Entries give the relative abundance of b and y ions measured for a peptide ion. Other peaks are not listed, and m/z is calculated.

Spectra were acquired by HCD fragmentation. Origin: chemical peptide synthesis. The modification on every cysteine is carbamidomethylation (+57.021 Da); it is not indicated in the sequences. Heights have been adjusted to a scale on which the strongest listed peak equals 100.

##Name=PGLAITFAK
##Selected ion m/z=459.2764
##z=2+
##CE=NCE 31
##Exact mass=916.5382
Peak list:
147.11 30.00 y1
155.08 87.01 b2
218.15 27.00 y2
268.17 41.99 b3
339.20 31.01 b4
365.22 28.00 y3
452.29 8.00 b5
466.27 41.99 y4
553.33 7.00 b6
579.35 30.00 y5
650.39 58.98 y6
700.40 3.00 b7
763.47 32.01 y7
771.44 1.00 b8
820.49 100.00 y8

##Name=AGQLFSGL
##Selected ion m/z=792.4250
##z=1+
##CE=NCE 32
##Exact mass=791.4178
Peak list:
129.07 10.00 b2
132.10 2.00 y1
189.12 6.00 y2
257.12 100.00 b3
276.16 12.00 y3
370.21 31.01 b4
423.22 9.00 y4
517.28 11.00 b5
536.31 3.00 y5
604.31 2.00 b6
661.33 3.00 b7

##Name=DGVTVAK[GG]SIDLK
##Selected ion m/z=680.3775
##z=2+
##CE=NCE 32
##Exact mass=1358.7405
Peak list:
147.11 10.00 y1
173.06 8.00 b2
260.20 24.00 y2
272.12 21.00 b3
373.17 26.00 b4
375.22 13.00 y3
444.76 6.00 y7++
472.24 4.00 b5
488.31 7.00 y4
494.30 4.00 y8++
543.28 3.00 b6
544.82 10.00 y9++
575.34 29.00 y5
594.35 2.00 y10++
785.42 3.00 b7
817.48 34.01 y6
872.45 2.00 b8
888.51 100.00 y7
987.58 41.99 y8
1088.63 62.99 y9
1100.56 3.00 b10
1187.70 1.00 y10

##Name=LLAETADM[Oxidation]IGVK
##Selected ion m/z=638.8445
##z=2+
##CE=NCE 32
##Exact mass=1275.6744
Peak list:
147.11 11.00 y1
227.18 100.00 b2
246.18 4.00 y2
298.21 20.00 b3
303.20 16.00 y3
416.29 9.00 y4
425.72 4.00 y8++
427.26 4.00 b4
563.32 9.00 y5
678.35 15.00 y6
749.39 22.00 y7
850.43 39.99 y8
979.48 23.00 y9
1050.51 68.02 y10
1163.60 6.00 y11

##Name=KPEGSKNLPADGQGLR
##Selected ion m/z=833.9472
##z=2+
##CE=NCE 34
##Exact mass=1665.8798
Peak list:
175.12 18.99 y1
226.15 10.00 b2
345.22 4.00 y3
355.20 8.00 b3
499.25 14.00 b5
530.30 79.98 y5
627.35 9.00 b6
656.85 7.00 y13++
721.37 8.00 y14++
769.90 52.00 y15++
813.42 100.00 y8
854.47 11.00 b8
926.51 24.00 y9
1040.55 35.01 y10
1137.59 12.00 b11
1168.64 16.00 y11
1255.68 7.00 y12
1312.70 25.00 y13
1441.74 16.00 y14
1538.79 13.00 y15

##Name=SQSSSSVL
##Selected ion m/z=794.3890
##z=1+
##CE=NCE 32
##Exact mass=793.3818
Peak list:
216.10 100.00 b2
231.17 10.00 y2
303.13 42.99 b3
390.16 12.00 b4
477.19 5.00 b5
564.23 6.00 b6
579.30 3.00 y6
663.29 4.00 b7

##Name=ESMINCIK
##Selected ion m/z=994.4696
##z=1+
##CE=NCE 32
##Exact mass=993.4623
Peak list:
147.11 12.00 y1
217.08 12.00 b2
260.20 11.00 y2
348.12 48.00 b3
420.23 85.01 y3
461.21 14.00 b4
534.27 100.00 y4
575.25 18.01 b5
647.35 27.00 y5
735.28 13.00 b6

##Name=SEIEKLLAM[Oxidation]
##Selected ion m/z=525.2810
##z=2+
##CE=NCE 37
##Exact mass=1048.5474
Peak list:
166.05 77.00 y1
217.08 100.00 b2
237.09 54.00 y2
330.17 10.00 b3
350.17 14.00 y3
459.21 6.00 b4
463.26 11.00 y4
587.30 3.00 b5
591.35 31.01 y5
700.39 15.00 b6
720.40 37.99 y6
813.47 4.00 b7
833.48 24.00 y7
884.51 1.00 b8

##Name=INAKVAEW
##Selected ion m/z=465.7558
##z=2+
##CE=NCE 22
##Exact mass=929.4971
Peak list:
205.10 77.98 y1
228.13 41.99 b2
299.17 7.00 b3
334.14 6.00 y2
363.71 6.00 b7++
405.18 4.00 y3
409.21 4.00 y7++
427.27 2.00 b4
504.25 3.00 y4
526.33 7.00 b5
597.37 16.00 b6
632.34 16.00 y5
703.38 97.02 y6
726.41 85.01 b7
817.42 100.00 y7

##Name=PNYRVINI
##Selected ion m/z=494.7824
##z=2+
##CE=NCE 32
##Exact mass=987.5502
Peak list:
132.10 42.99 y1
212.10 15.00 b2
246.14 23.00 y2
266.14 14.00 b4++
315.67 21.00 b5++
372.21 17.00 b6++
429.24 32.01 b7++
531.27 17.00 b4
614.40 8.00 y5
630.34 36.01 b5
743.42 52.00 b6
777.46 58.01 y6
857.46 58.98 b7
891.50 100.00 y7